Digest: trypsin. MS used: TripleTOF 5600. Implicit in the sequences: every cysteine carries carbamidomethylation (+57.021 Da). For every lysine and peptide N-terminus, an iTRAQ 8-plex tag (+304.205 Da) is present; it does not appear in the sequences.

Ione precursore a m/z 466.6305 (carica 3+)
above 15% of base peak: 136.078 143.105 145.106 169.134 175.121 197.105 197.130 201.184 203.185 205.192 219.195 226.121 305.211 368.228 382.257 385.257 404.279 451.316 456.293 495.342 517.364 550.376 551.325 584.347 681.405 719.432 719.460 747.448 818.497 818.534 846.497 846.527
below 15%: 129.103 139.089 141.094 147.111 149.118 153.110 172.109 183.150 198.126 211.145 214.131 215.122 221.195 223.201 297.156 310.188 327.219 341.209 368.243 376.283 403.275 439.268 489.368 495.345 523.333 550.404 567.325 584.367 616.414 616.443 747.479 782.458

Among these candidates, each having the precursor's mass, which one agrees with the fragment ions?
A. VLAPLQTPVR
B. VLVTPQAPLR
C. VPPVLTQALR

The answer is B, VLVTPQAPLR. Matched fragment ions of the b and y series: 3 for A, 10 for B and 2 for C.

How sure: very strong
What each peak is:
175.12	y1
385.26	y3
456.29	y4
584.35	y5
681.41	y6
341.21	y6++
782.46	y7
404.28	b1
517.36	b2
616.44	b3
368.23	y3-NH3
439.27	y4-NH3
567.33	y5-NH3
376.28	a1
489.37	a2
297.16	int PQA
305.21	intact tag